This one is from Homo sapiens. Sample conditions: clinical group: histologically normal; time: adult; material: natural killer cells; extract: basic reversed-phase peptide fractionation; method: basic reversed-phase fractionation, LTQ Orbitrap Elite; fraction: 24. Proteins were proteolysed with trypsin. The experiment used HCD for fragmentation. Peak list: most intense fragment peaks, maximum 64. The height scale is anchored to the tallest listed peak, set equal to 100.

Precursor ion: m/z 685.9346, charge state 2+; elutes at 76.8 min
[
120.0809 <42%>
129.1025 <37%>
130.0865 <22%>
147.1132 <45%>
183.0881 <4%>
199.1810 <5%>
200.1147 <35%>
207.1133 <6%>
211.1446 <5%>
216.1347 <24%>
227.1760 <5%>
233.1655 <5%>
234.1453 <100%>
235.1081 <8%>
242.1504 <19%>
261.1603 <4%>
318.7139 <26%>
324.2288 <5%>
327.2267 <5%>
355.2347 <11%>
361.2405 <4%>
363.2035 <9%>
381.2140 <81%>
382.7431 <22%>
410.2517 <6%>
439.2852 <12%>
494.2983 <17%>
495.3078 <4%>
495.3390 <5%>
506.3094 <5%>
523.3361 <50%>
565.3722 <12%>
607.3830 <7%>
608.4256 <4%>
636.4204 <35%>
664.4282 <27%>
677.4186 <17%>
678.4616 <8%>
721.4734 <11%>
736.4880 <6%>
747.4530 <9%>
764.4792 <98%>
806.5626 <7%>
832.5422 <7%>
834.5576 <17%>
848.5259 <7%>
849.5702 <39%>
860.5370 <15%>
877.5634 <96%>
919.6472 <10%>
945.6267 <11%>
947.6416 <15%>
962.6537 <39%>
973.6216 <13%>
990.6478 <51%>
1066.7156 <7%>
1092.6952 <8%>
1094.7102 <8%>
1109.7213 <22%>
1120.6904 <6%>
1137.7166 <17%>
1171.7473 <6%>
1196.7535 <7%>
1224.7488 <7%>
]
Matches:
  (+43.01)-RPLILQLIFSK: 99%
Mods: carbamylation on the N-terminus | Elemental formula: C65H111N17O15 | Precursor mass error: +7.4 ppm | Source protein: Dynamin-2 (DNM2, P50570) | Position in protein: 67-77 | Residues the ladder does not order: P2-L3
Labelled peaks: 234.1453 (y2) | 764.4792 (b6) | 877.5634 (b7) | 381.2140 (y3) | 990.6478 (b8) | 523.3361 (b4) | 147.1132 (y1) | 120.0809 (imm(F)) | 849.5702 (a7) | 962.6537 (a8) | 129.1025 (y1-H2O) | 636.4204 (b5) | 200.1147 (b1) | 318.7139 (b5^2) | 216.1347 (y2-H2O) | 1109.7213 (a9) | 130.0865 (y1-NH3) | 382.7431 (b6^2) | 242.1504 (int. LQ) | 677.4186 (precursor-NH3^2) | 494.2983 (y4) | 1137.7166 (b9) | 860.5370 (b7-NH3) | 973.6216 (b8-NH3) | 565.3722 (int. PLILQ) | 439.2852 (b7^2) | 355.2347 (int. ILQ) | 747.4530 (b6-NH3) | 363.2035 (y3-H2O) | 235.1081 (int. FS) | 1196.7535 (a10) | 1224.7488 (b10) | 607.3830 (y5) | 848.5259 (y7) | 207.1133 (int. FS-CO) | 1120.6904 (b9-NH3) | 410.2517 (b3) | 736.4880 (a6) | 1171.7473 (y10) | 495.3390 (a4) | 324.2288 (int. PLI) | 211.1446 (int. PL) | 227.1760 (int. LI) | 506.3094 (b4-NH3) | 199.1810 (int. LI-CO) | 233.1655 (int. IF-CO) | 261.1603 (int. IF) | 608.4256 (a5)